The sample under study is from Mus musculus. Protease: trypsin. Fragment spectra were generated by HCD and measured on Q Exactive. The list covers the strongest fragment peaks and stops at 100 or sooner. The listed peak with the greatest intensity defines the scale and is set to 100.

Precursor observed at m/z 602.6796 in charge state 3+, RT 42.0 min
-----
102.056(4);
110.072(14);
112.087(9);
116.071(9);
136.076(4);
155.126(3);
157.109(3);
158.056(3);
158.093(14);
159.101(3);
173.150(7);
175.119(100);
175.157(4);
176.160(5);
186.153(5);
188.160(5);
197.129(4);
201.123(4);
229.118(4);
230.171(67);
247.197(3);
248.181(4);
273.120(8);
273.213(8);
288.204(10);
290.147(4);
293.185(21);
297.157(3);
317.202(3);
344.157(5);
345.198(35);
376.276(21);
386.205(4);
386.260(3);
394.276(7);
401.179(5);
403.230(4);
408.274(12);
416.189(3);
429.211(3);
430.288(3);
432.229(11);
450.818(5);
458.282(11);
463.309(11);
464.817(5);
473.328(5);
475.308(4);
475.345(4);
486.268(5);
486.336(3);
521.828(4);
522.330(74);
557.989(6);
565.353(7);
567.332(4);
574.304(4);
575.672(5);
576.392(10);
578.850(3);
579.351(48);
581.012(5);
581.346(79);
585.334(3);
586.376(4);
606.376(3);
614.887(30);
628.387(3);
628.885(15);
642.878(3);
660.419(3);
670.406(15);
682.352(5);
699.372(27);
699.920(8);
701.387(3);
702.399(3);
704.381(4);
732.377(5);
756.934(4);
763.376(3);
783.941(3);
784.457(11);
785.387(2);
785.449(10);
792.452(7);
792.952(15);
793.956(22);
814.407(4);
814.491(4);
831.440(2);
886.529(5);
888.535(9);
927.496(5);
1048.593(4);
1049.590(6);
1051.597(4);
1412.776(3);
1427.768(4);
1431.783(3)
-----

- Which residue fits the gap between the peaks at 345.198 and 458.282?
  The peaks are 113.084 apart, matching leucine or isoleucine (L/I) with residue mass 113.084.

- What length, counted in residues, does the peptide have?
  A total of 11 residues.

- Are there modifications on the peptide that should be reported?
  Yes. Present: a TMT 6/10/11-plex tag on the N-terminus, a TMT 6/10/11-plex tag on K3 and oxidation on M8.

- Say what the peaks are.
  175.119: y1+
290.147: y2+
403.230: y3+
763.376: y6+
345.198: b1+
458.282: b2+
408.274: b3++
464.817: b4++
522.330: b5++
579.351: b6++
628.885: b7++
702.399: b8++
157.109: y1-H2O+
158.093: y1-NH3+
273.120: y2-NH3+
386.205: y3-NH3+
486.268: y4-CH4SO+
585.334: y5-CH4SO+
814.407: y7-CH4SO+
927.496: y8-CH4SO+
317.202: a1+
430.288: a2+
581.346: parent-CH4SO+++
586.376: K[TMT6plex]LD internal
112.087: immonium R-NH3
230.171: tag ion

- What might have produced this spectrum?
  [TMT6plex]-DLK[TMT6plex]LDNVM[Oxidation]LDR, probability 0.99

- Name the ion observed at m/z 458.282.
  The signal at m/z 458.282 is annotated b2+: the first 2 residues (DL), charge 1+.